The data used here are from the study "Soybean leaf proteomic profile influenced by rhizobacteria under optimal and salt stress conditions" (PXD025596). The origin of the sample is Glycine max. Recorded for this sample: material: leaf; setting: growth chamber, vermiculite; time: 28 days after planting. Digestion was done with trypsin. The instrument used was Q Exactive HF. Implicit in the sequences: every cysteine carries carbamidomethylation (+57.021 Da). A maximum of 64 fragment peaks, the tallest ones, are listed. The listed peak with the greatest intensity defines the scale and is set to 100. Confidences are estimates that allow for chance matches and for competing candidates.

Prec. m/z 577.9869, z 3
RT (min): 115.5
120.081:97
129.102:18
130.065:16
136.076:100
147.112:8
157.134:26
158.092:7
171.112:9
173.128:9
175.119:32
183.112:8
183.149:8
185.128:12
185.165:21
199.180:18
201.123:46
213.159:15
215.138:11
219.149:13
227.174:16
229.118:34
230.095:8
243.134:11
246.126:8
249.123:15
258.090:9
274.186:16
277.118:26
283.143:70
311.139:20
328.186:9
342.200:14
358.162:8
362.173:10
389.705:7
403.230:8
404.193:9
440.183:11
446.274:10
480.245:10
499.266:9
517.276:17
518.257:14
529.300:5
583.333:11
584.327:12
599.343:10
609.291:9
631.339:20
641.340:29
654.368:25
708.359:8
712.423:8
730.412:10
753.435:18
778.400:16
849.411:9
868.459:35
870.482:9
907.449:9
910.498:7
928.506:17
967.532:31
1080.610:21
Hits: {"YFEVILVDVAHTAVR": "99%"}
Modifications: none; Matched intensity: 63%; Bond coverage: 11 of 14; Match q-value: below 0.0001; Protein match: Ribosomal protein L15 (LOC100810310, I1MV28); Neutral mass: 1730.939 Da; Stretches of unproven order: Y1-F2, V4-I5, T12-A13
Fragment annotation:
120.081:97 <imm. F>
129.102:18 <unknown>
130.065:16 <unknown>
136.076:100 <imm. Y>
147.112:8 <unknown>
157.134:26 <unknown>
158.092:7 <y1-NH3>
171.112:9 <VA internal>
173.128:9 <unknown>
175.119:32 <y1>
183.112:8 <unknown>
183.149:8 <unknown>
185.128:12 <unknown>
185.165:21 <VI-CO internal>
199.180:18 <IL-CO internal>
201.123:46 <EV-CO internal>
213.159:15 <VI internal>
215.138:11 <unknown>
219.149:13 <unknown>
227.174:16 <IL internal>
229.118:34 <EV internal>
230.095:8 <unknown>
243.134:11 <unknown>
246.126:8 <unknown>
249.123:15 <FE-CO internal>
258.090:9 <unknown>
274.186:16 <y2>
277.118:26 <FE internal>
283.143:70 <a2>
311.139:20 <b2>
328.186:9 <LVD internal>
342.200:14 <EVI internal>
358.162:8 <unknown>
362.173:10 <unknown>
389.705:7 <unknown>
403.230:8 <unknown>
404.193:9 <unknown>
440.183:11 <b3>
446.274:10 <y4>
480.245:10 <unknown>
499.266:9 <unknown>
517.276:17 <unknown>
518.257:14 <unknown>
529.300:5 <unknown>
583.333:11 <y5>
584.327:12 <unknown>
599.343:10 <unknown>
609.291:9 <unknown>
631.339:20 <unknown>
641.340:29 <unknown>
654.368:25 <y6>
708.359:8 <unknown>
712.423:8 <unknown>
730.412:10 <unknown>
753.435:18 <y7>
778.400:16 <unknown>
849.411:9 <unknown>
868.459:35 <y8>
870.482:9 <unknown>
907.449:9 <unknown>
910.498:7 <unknown>
928.506:17 <unknown>
967.532:31 <y9>
1080.610:21 <y10>